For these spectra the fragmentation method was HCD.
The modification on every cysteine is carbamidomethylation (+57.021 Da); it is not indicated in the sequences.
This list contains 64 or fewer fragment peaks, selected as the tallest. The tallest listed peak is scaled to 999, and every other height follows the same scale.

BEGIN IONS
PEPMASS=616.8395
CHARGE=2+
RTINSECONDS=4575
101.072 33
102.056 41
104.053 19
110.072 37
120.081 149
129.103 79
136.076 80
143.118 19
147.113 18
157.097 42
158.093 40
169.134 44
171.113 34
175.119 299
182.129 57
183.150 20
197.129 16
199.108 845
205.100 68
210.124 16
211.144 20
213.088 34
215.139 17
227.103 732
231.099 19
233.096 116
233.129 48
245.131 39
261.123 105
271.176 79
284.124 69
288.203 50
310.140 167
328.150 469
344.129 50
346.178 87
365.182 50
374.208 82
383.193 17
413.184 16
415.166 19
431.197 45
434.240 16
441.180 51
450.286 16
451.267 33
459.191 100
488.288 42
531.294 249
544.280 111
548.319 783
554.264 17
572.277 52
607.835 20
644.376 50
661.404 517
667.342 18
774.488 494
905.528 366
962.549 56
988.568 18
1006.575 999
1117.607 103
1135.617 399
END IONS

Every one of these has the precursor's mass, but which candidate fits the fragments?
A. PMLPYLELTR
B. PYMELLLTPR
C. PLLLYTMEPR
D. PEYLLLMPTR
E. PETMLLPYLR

E = PETMLLPYLR.

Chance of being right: 99%
Fragment assignments:
102.056  imm. E
104.053  imm. M
136.076  imm. Y
158.093  y1-NH3
175.119  y1
183.150  int. LP-CO
199.108  a2
205.100  int. TM-CO
211.144  int. LP
213.088  int. ET-H2O
227.103  b2
231.099  int. ET
233.096  int. TM
233.129  int. PY-CO
245.131  int. ML
261.123  int. PY
271.176  y2-NH3
288.203  y2
310.140  b3-H2O
328.150  b3
346.178  int. TML
374.208  int. LPY
431.197  a4
434.240  y3-NH3
441.180  b4-H2O
451.267  y3
459.191  b4
531.294  y4-NH3
544.280  a5
548.319  y4
554.264  b5-H2O
572.277  b5
607.835  prec-H2O++
644.376  y5-NH3
661.404  y5
667.342  b6-H2O
774.488  y6
905.528  y7
988.568  y8-H2O
1006.575  y8
1117.607  y9-H2O
1135.617  y9